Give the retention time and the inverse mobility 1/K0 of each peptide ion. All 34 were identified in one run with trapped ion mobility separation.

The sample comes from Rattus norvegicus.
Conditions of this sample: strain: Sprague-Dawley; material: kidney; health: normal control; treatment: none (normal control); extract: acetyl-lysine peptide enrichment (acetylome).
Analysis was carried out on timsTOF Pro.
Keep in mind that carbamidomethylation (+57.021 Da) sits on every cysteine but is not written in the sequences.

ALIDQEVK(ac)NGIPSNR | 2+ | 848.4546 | 32.9 min | 1.109
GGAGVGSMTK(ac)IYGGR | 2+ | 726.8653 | 29.5 min | 1.009
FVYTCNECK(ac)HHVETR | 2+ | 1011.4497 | 12.2 min | 1.228
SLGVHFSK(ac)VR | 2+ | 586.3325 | 24.7 min | 0.942
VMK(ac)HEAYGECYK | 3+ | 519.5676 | 11.6 min | 0.838
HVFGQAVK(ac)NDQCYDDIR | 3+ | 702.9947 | 25.3 min | 0.898
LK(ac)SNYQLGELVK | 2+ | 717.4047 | 36.6 min | 1.016
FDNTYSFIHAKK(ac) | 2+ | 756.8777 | 29.2 min | 1.074
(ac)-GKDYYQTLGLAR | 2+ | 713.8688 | 36.0 min | 1.019
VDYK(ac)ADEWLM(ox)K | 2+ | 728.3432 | 36.0 min | 1.003
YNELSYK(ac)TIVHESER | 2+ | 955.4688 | 32.6 min | 1.251
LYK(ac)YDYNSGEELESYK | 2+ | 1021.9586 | 33.6 min | 1.182
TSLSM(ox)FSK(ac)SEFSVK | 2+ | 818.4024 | 39.4 min | 1.064
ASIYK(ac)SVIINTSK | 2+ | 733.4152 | 37.2 min | 1.026
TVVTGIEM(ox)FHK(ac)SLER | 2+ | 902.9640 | 35.0 min | 1.224
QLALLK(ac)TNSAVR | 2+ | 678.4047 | 35.2 min | 0.998
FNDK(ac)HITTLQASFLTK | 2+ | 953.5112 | 40.3 min | 1.198
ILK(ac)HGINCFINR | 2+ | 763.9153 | 29.6 min | 1.082
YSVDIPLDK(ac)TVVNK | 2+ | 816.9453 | 43.1 min | 1.067
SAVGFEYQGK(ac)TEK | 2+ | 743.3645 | 23.3 min | 1.016
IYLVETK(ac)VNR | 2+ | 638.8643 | 32.9 min | 0.969
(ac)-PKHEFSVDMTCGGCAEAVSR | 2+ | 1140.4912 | 26.6 min | 1.254
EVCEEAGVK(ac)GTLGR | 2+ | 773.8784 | 23.2 min | 1.025
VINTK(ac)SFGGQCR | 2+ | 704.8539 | 20.1 min | 0.989
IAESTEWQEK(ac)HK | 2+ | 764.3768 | 13.5 min | 1.061
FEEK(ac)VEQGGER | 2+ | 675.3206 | 13.3 min | 0.980
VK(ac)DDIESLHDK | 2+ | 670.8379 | 15.5 min | 0.972
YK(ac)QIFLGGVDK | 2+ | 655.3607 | 38.0 min | 0.952
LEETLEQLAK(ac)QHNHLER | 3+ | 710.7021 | 29.8 min | 0.965
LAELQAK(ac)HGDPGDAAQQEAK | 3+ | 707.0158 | 16.9 min | 0.876
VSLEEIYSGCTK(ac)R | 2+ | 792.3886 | 35.4 min | 1.055
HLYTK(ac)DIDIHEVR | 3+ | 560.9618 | 25.8 min | 0.867
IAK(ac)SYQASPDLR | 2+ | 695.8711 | 21.6 min | 0.984
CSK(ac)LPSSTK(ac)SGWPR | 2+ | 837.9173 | 30.1 min | 1.094